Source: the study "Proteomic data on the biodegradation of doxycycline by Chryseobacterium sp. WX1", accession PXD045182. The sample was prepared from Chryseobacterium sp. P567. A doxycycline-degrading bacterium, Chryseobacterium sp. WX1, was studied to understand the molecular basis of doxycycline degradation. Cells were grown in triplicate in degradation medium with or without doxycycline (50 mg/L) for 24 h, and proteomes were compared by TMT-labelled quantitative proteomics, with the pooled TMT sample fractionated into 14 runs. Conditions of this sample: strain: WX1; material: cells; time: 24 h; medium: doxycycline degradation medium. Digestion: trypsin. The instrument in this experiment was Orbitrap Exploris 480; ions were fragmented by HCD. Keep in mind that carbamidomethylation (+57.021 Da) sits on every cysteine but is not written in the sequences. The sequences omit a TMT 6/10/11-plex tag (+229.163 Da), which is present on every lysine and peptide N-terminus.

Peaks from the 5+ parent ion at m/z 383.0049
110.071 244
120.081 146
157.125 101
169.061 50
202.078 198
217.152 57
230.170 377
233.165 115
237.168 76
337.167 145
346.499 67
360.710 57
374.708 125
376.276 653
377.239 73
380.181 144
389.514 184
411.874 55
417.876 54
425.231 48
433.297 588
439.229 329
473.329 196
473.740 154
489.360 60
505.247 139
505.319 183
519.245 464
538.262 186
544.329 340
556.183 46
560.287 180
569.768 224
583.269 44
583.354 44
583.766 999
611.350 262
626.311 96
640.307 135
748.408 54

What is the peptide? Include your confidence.
FPHHECEIAQGK
Probability correct: 0.99

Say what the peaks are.
110.071 (H immonium), 120.081 (F immonium), 217.152 (y2^2), 230.170 (tag ion), 346.499 (b6^3), 374.708 (b4^2), 376.276 (y1), 377.239 (b1), 389.514 (b7^3), 433.297 (y2), 439.229 (b5^2), 519.245 (b6^2), 544.329 (y3-NH3), 556.183 (HECE internal), 583.354 (a3), 583.766 (b7^2), 611.350 (b3), 640.307 (b8^2), 748.408 (b4)